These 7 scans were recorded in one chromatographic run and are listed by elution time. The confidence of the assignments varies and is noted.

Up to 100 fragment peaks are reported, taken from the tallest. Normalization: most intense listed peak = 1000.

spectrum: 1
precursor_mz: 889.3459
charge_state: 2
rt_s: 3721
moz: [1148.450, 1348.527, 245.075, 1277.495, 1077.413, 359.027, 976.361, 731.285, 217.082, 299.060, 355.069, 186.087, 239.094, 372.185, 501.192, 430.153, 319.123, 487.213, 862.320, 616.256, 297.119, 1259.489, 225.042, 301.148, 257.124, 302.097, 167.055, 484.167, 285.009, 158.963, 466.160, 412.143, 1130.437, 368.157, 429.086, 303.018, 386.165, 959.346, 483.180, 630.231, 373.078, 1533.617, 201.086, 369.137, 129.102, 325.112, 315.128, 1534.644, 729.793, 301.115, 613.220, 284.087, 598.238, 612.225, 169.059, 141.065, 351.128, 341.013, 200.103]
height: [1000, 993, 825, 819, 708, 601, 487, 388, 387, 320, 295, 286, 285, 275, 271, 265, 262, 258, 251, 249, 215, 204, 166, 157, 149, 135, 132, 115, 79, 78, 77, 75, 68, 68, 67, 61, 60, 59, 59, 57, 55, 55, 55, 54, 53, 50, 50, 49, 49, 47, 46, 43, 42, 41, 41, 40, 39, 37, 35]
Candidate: DEGQAEATNMDEDAD[-18.0106]GK (fairly high)
Mass error: +1.6 ppm
Matched intensity: 76%
Fragment annotation: 129.102 (y1-H2O), 141.065 (internal AD[-18.0106]-CO), 169.059 (internal AD[-18.0106]), 186.087 (internal GQ), 200.103 (internal QA), 201.086 (internal AE), 217.082 (a2), 245.075 (b2), 257.124 (internal GQA), 284.087 (b3-H2O), 297.119 (internal EGQ-H2O), 301.148 (y3), 302.097 (b3), 315.128 (internal EGQ), 372.185 (y4), 386.165 (internal EGQA), 412.143 (b4-H2O), 430.153 (b4), 483.180 (b5-H2O), 484.167 (b5-NH3), 487.213 (y5), 501.192 (b5), 598.238 (y6-H2O), 612.225 (b6-H2O), 616.256 (y6), 630.231 (b6), 729.793 (y14-H2O++), 731.285 (y7), 862.320 (y8), 959.346 (y9-NH3), 976.361 (y9), 1077.413 (y10), 1130.437 (y11-H2O), 1148.450 (y11), 1259.489 (y12-H2O), 1277.495 (y12), 1348.527 (y13), 1533.617 (y15)

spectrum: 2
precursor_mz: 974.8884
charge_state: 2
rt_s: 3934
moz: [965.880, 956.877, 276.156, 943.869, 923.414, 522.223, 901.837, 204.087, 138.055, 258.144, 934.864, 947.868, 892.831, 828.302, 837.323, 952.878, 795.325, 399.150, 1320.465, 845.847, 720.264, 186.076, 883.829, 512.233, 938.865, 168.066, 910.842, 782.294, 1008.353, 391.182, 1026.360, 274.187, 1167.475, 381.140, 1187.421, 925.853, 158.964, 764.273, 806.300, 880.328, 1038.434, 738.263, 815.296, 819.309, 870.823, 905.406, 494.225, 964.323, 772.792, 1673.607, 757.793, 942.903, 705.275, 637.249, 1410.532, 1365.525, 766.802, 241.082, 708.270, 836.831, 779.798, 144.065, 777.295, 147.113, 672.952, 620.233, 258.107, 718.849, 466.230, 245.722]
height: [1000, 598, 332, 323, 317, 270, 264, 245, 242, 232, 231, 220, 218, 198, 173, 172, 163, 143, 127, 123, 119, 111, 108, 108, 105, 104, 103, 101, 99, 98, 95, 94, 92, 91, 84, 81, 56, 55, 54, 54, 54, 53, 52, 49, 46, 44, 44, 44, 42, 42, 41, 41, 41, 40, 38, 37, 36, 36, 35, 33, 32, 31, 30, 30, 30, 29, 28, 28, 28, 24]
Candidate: EEGTLVDEDKGTDMDEK and a potassium ion in place of a proton (+37.956 Da), position not fixed by the fragments (fairly high)
Fragment annotation: 147.113 (y1), 241.082 (b2-H2O), 258.144 (y2-H2O), 276.156 (y2), 391.182 (y3), 399.150 (b4-H2O), 512.233 (b5-H2O), 522.223 (y4), 620.233 (y5-NH3), 637.249 (y5), 705.275 (b13-H2O++), 764.273 (b7-H2O), 766.802 (y13++), 777.295 (y7-H2O), 779.798 (b14++), 782.294 (b7), 795.325 (y7), 828.302 (b15-H2O++), 836.831 (y15-H2O++), 837.323 (b15++), 845.847 (y15++), 892.831 (b16-H2O++), 901.837 (b16++), 905.406 (y8-H2O), 923.414 (y8), 965.880 (p-H2O++), 1008.353 (b9-H2O), 1026.360 (b9), 1038.434 (y9), 1167.475 (y10), 1320.465 (y11), 1410.532 (b13-NH3), 1673.607 (b15)

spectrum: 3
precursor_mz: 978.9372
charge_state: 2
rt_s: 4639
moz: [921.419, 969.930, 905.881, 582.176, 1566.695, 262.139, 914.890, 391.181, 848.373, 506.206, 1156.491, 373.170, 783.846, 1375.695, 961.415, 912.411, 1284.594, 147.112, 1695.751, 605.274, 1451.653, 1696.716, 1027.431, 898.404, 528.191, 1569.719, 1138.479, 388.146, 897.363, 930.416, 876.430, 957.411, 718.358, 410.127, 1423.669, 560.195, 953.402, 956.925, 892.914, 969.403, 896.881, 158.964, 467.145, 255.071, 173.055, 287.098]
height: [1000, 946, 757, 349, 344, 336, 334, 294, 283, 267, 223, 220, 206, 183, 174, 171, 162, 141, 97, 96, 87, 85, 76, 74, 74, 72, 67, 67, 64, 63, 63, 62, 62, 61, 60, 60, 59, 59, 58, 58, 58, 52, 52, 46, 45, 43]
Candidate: DGNTGDIKEEGTLVDEDK + a sodium ion in place of a proton (+21.982 Da) (site open) (fairly high)
Fragment annotation: 147.112 (y1), 173.055 (b2), 262.139 (y2), 287.098 (b3), 373.170 (y3-H2O), 388.146 (b4), 391.181 (y3), 506.206 (y4), 560.195 (b6), 605.274 (y5), 718.358 (y6), 783.846 (b15++), 848.373 (b16++), 876.430 (y8), 892.914 (y16++), 896.881 (b17-H2O++), 897.363 (b17-NH3++), 905.881 (b17++), 912.411 (b9-H2O), 921.419 (y17++), 930.416 (b9), 969.930 (p-H2O++), 1156.491 (y10), 1284.594 (y11), 1423.669 (a14), 1451.653 (b14), 1566.695 (b15), 1569.719 (y14), 1695.751 (b16)

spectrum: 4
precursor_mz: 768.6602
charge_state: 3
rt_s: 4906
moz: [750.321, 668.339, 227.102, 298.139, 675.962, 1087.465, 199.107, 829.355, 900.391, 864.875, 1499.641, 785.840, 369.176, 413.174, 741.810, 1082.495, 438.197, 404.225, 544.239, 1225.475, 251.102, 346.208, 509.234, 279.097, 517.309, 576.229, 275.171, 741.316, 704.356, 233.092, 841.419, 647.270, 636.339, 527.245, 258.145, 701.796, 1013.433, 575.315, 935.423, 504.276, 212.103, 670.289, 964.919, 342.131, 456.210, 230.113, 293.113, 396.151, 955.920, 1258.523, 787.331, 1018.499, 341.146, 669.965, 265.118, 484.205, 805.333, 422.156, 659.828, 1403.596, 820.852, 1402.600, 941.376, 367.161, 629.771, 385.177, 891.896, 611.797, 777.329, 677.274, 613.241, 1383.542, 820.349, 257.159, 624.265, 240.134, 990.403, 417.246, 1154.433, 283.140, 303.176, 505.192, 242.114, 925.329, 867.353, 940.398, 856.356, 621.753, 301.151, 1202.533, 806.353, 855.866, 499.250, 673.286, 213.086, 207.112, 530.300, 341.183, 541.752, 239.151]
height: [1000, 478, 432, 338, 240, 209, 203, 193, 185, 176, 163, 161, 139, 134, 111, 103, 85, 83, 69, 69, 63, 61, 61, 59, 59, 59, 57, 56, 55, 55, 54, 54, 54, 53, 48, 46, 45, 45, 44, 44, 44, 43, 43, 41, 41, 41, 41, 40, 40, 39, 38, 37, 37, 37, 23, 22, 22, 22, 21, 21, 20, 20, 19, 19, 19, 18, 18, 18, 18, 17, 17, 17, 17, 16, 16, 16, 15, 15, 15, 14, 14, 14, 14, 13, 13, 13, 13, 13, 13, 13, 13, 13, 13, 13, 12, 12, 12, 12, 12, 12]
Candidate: YDPEAASAPGSGNPC[+45.9877]HEASAAQK (fairly high)
Source protein: Dermcidin (DCD, P81605)
Fragment annotation: 199.107 (internal PE-CO), 212.103 (internal NP), 213.086 (internal DP), 227.102 (internal PE), 230.113 (internal AAS), 242.114 (internal PGS), 251.102 (a2), 257.159 (y2-H2O), 258.145 (y2-NH3), 275.171 (y2), 279.097 (b2), 298.139 (internal PEA), 301.151 (internal AASA), 342.131 (internal DPE), 346.208 (y3), 369.176 (internal PEAA), 413.174 (internal PGSGN), 417.246 (y4), 456.210 (internal PEAAS), 504.276 (y5), 505.192 (b4), 527.245 (internal PEAASA), 544.239 (y10++), 575.315 (y6), 576.229 (b5), 629.771 (y12++), 647.270 (b6), 673.286 (y13++), 675.962 (y21+++), 701.796 (y14++), 704.356 (y7), 741.316 (y15-H2O++), 741.810 (y15-NH3++), 750.321 (y15++), 777.329 (y16-NH3++), 785.840 (y16++), 787.331 (b8-H2O), 805.333 (b8), 820.349 (y17-H2O++), 820.852 (y17-NH3++), 829.355 (y17++), 841.419 (y8), 855.866 (y18-H2O++), 856.356 (y18-NH3++), 864.875 (y18++), 900.391 (y19++), 955.920 (y20-H2O++), 964.919 (y20++), 990.403 (y9), 1013.433 (y21++), 1087.465 (y10), 1258.523 (y12), 1402.600 (y14), 1403.596 (y14 iso1), 1499.641 (y15)

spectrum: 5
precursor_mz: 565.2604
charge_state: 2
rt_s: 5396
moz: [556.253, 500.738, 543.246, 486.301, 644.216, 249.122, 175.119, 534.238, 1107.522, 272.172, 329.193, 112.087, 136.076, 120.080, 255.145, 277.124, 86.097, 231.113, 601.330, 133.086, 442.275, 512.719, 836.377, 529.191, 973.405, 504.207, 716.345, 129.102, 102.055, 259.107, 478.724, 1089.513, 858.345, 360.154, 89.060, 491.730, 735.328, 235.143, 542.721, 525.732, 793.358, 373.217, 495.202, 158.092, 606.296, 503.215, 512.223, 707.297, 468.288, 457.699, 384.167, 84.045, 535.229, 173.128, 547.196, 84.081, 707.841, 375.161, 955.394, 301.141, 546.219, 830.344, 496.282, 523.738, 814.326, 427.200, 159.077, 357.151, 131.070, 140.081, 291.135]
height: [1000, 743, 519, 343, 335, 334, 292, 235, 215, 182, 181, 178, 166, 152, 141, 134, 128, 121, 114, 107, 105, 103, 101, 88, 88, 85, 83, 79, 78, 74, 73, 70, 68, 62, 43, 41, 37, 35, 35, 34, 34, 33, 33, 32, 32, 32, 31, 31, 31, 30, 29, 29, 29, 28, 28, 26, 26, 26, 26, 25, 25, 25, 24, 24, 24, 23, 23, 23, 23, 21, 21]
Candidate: unidentified

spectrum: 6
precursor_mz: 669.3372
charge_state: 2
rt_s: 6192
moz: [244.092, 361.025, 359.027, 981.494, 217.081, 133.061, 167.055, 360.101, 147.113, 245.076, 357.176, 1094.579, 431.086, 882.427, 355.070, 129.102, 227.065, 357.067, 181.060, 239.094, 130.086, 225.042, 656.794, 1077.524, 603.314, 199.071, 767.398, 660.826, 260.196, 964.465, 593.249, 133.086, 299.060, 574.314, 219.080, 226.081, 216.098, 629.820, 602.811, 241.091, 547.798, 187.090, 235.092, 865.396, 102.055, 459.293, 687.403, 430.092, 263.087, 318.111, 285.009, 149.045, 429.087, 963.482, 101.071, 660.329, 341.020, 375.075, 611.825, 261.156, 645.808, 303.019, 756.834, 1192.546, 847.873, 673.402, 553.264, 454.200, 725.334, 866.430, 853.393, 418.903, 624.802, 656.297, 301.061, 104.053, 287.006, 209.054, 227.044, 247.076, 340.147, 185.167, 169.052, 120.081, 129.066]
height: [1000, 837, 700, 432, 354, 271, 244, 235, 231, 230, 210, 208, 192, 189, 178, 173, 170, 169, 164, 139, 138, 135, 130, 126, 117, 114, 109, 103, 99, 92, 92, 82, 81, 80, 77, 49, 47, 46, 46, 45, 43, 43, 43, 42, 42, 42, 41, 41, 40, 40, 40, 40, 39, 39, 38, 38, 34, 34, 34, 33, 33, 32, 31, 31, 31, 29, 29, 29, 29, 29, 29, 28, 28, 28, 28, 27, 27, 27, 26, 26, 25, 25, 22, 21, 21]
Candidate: unknown

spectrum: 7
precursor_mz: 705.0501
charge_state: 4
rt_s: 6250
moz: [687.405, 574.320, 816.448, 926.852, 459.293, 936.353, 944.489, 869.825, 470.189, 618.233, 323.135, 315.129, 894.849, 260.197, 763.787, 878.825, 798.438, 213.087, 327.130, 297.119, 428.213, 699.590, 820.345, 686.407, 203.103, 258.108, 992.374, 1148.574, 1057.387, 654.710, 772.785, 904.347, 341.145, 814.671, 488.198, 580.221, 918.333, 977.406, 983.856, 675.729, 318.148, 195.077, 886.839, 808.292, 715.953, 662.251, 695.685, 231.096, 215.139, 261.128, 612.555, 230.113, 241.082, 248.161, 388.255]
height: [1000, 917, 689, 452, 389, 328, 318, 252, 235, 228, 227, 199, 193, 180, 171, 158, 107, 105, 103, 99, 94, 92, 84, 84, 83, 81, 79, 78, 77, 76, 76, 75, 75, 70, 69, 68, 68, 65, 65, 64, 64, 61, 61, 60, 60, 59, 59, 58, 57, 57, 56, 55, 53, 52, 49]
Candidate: ETQELAKDEDM[+15.9949]AEPDNMEIDAQIK + a calcium ion in place of two protons (+37.947 Da) (site open) (medium); alternatively ETQELAKDEDMAEPDNM[+15.9949]EIDAQIK with a calcium ion in place of two protons (+37.947 Da) (unlocalised) (very low)
Localization is not certain.
Fragment annotation under the best match: 203.103 (a2), 213.087 (b2-H2O), 230.113 (internal TQ), 231.096 (b2), 258.108 (internal QE), 260.197 (y2), 315.129 (internal DAQ), 327.130 (internal PDN), 341.145 (b3-H2O), 388.255 (y3), 428.213 (internal IDAQ), 459.293 (y4), 470.189 (b4-H2O), 488.198 (b4), 574.320 (y5), 687.405 (y6), 715.953 (y18+++), 763.787 (b13-H2O++), 772.785 (b13++), 798.438 (y7-H2O), 816.448 (y7), 820.345 (y21+++), 869.825 (b15-H2O++), 878.825 (b15++), 926.852 (b16-H2O++), 936.353 (b8-NH3), 992.374 (b17-H2O++), 1057.387 (b18-NH3++)

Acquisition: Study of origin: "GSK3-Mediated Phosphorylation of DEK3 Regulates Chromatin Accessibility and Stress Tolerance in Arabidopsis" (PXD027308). Source species: Arabidopsis thaliana. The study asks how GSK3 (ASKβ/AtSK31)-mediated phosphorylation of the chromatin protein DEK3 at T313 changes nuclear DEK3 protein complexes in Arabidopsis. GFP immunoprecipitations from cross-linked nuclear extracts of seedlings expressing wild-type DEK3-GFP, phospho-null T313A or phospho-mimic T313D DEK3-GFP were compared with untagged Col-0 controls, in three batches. Experimental condition: material: seedling nuclei; time: 10 days old; treatment: GFP immunoprecipitation; extract: anti-GFP pull-down of cross-linked nuclear extract. Proteins were subjected to digestion with trypsin. The spectra come from Q Exactive, and fragmentation was by HCD.